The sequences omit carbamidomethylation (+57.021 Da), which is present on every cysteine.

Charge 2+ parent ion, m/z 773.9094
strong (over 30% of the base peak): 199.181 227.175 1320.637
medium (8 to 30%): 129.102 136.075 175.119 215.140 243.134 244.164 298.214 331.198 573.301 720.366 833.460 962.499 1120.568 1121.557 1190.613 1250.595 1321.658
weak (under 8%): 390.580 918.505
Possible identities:
1) LIAEGTELFNQSPK	99%
Precursor error: +0.2 ppm | Matched intensity: 81% | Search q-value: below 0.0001 | Precursor neutral mass: 1545.804 Da | Order taken from the database: G5-T6, N10-Q11, P13-K14
Explained peaks: 129.102: y1-H2O; 199.181: a2; 215.140: int(EL-CO); 227.175: b2; 243.134: int(EL); 244.164: y2; 298.214: b3; 331.198: y3; 573.301: y5; 720.366: y6; 833.460: y7; 962.499: y8; 1120.568: y10; 1320.637: y12

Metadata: The sample under study is from Caenorhabditis elegans. Experimental condition: material: whole animals, neuronal proteins labelled by TurboID; genotype: pan-neuronal pkc-1(A160E) gain of function; pan-neuronal TurboID; time: young adult; extract: streptavidin-enriched proteins, total peptides. The proteins had been digested by trypsin. Fragmentation was carried out by HCD, with Q Exactive HF as the instrument.